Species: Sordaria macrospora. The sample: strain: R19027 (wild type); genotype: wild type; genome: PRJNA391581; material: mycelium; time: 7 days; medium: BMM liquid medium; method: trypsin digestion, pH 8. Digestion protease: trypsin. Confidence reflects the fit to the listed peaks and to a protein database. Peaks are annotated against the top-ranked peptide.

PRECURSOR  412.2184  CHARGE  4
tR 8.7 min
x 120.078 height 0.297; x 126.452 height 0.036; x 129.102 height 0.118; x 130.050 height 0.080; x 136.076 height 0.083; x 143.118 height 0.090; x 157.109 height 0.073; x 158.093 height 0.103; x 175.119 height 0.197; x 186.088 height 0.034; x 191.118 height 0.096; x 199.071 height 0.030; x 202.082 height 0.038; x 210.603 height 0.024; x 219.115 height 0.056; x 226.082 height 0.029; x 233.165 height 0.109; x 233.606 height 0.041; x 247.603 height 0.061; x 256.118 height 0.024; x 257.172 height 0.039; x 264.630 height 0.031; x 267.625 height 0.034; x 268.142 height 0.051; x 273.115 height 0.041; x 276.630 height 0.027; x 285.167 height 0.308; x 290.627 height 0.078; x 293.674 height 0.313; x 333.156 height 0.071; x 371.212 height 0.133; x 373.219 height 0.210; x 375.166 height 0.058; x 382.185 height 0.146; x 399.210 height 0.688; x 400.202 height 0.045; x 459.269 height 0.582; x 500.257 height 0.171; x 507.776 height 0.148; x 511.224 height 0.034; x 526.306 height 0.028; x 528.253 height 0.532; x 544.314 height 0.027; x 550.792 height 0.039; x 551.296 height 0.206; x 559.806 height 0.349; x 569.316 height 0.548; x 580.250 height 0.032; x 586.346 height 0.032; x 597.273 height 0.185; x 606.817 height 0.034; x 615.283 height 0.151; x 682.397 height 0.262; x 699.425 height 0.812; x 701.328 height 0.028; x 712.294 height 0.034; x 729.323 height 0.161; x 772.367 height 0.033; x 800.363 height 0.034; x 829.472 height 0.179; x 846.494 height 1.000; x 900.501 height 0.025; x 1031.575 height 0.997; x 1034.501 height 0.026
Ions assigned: {"y1 +R": 175.119, "y3 +PT": 373.219, "y5 +GR": 586.346, "y5(2+)": 293.674, "y6 +I": 699.425, "y7 +F": 846.494, "y8(2+) +A": 459.269, "y9 +N": 1031.575, "y10(2+) +S": 559.806, "b2 +RQ": 285.167, "b3 +N": 399.210, "b4 +E": 528.253, "b4(2+)": 264.630, "b5 +S": 615.283, "b6 +N": 729.323, "b7 +A": 800.363, "y1-H2O": 157.109, "y1-NH3": 158.093, "y5-NH3": 569.316, "y6-NH3": 682.397, "y7-NH3": 829.472, "y8-NH3": 900.501, "y9-NH3(2+)": 507.776, "y10-NH3(2+)": 551.296, "b2-NH3": 268.142, "b3-NH3": 382.185, "b4-NH3": 511.224, "b4-NH3(2+)": 256.118, "b5-H2O": 597.273, "b6-NH3": 712.294, "a2": 257.172, "a3": 371.212, "a4": 500.257, "a6": 701.328, "a7": 772.367, "int NA": 186.088, "int AF-CO": 191.118, "int SN": 202.082, "int AF": 219.115, "int NAF": 333.156}
Best hit: RQNESNAFIGRPTR
Assignment confidence: 99%
Modified residues: none; Chemical formula: C68H112N26O22; Monoisotopic mass: 1644.8444 Da; Mass error: +0.0 ppm; Intensity explained: 86%; Observed mass: 1644.844 Da